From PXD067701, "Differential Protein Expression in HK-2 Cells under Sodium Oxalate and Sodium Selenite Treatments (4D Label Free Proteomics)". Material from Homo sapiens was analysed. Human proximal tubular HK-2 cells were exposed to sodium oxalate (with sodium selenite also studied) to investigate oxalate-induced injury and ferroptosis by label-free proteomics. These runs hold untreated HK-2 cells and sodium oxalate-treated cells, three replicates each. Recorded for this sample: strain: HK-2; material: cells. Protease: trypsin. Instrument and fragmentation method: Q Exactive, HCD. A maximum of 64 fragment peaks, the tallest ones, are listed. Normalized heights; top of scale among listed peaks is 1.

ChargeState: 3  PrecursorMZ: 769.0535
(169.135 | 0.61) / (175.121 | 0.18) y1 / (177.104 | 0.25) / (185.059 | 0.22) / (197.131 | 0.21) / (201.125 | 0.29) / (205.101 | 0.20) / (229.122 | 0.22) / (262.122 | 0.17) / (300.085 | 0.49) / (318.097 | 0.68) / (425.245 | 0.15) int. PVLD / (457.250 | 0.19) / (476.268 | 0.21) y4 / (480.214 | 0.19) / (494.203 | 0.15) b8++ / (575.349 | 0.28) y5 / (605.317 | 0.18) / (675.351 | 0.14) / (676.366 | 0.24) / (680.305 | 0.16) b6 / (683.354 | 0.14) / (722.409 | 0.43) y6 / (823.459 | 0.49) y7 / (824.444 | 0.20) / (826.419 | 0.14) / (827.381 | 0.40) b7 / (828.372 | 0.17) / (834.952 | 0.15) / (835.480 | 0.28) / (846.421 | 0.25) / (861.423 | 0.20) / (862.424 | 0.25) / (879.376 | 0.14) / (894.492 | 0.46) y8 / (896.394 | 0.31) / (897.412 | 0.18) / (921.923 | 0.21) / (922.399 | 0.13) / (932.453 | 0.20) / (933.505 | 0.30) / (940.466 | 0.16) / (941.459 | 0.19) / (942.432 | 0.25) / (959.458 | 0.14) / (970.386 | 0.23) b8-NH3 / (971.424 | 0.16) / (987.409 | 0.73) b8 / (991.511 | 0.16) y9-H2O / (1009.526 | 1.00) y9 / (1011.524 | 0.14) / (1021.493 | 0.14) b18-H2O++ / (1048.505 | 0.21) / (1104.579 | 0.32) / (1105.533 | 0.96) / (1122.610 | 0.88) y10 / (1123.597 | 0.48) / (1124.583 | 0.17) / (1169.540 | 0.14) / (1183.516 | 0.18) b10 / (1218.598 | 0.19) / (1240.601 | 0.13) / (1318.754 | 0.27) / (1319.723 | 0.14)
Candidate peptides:
- QLHGDEFC[Carbamidomethyl]PVLDATFVMVAR, 99%
Modifications: carbamidomethylation on C8; Calculated monoisotopic mass: 2304.1031 Da; Backbone bonds with an ion: 11 of 19; Organism: Homo sapiens; Specificity: one end was not made by the enzyme